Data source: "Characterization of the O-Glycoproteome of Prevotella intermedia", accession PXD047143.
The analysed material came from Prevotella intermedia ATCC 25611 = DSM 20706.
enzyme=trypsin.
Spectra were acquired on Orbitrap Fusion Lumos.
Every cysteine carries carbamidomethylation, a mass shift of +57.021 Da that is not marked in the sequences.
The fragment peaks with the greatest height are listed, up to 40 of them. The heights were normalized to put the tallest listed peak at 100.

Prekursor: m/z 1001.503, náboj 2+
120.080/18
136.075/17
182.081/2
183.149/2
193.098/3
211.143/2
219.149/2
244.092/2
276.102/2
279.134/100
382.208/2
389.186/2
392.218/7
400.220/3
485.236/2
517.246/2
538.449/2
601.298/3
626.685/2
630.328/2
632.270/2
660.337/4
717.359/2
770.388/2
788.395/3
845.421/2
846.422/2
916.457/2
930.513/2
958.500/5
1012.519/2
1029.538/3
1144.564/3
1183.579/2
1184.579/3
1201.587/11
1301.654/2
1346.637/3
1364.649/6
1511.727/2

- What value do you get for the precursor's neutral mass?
  Subtract 1.00728 from the m/z and multiply the result by 2: 2000.991 Da.

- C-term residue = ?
  Tyrosine, symbol Y.

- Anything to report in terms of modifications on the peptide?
  Yes, this peptide carries oxidation on M7.

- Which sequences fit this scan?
  LGASALM[Oxidation]QGLADGYFVLPY
Certainty: secure, 99%

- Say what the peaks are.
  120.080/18 imm F
136.075/17 imm Y
182.081/2 y1
183.149/2 int. LP-CO
193.098/3 ?
211.143/2 int. LP
219.149/2 ?
244.092/2 int. ADG
276.102/2 int. M[Oxidation]Q
279.134/100 y2
382.208/2 b5-H2O
389.186/2 int. LM[Oxidation]Q
392.218/7 y3
400.220/3 b5
485.236/2 ?
517.246/2 ?
538.449/2 ?
601.298/3 ?
626.685/2 ?
630.328/2 ?
632.270/2 ?
660.337/4 b7
717.359/2 ?
770.388/2 b8-H2O
788.395/3 b8
845.421/2 b9
846.422/2 ?
916.457/2 ?
930.513/2 a10
958.500/5 b10
1012.519/2 b11-NH3
1029.538/3 b11
1144.564/3 b12
1183.579/2 b13-H2O
1184.579/3 b13-H2O M+1
1201.587/11 b13
1301.654/2 ?
1346.637/3 b14-H2O
1364.649/6 b14
1511.727/2 b15